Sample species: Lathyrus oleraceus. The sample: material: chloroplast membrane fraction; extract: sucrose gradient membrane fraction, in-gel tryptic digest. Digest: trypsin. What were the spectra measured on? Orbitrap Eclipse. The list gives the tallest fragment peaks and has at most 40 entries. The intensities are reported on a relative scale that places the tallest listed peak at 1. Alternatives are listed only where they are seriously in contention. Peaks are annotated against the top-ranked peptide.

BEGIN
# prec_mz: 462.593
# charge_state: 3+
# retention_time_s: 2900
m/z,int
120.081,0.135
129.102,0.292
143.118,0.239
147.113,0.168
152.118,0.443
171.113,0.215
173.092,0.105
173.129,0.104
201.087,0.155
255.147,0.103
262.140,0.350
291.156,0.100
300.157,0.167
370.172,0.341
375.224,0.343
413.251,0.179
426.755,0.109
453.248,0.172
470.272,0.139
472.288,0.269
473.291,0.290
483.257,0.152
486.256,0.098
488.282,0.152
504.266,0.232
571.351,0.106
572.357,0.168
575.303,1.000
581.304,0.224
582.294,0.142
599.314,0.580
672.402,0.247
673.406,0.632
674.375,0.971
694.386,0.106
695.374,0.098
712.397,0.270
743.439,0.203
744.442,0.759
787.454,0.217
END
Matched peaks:
575.30  y5+
674.38  y6+
599.31  b6+
262.14  y2+
375.22  y3+
370.17  int(PGSQ)
129.10  y1-H2O+
712.40  b7+
143.12  int(VA-CO)
504.27  y4+
581.30  b6-H2O+
787.45  y7+
171.11  int(VA)
453.25  b5-H2O+
147.11  y1+
300.16  b6++
201.09  int(AE)
483.26  int(PGSQI)
694.39  b7-H2O+
173.09  int(AE-CO)
291.16  b6-H2O++
486.26  y4-H2O+
695.37  b7-NH3+
Ranked matches:
1) KTPGSQIVAELDK	0.99
Modified residues: none | Elemental formula: C60H104N16O21 | Intensity explained: 61% | Bond coverage: 7 of 12 | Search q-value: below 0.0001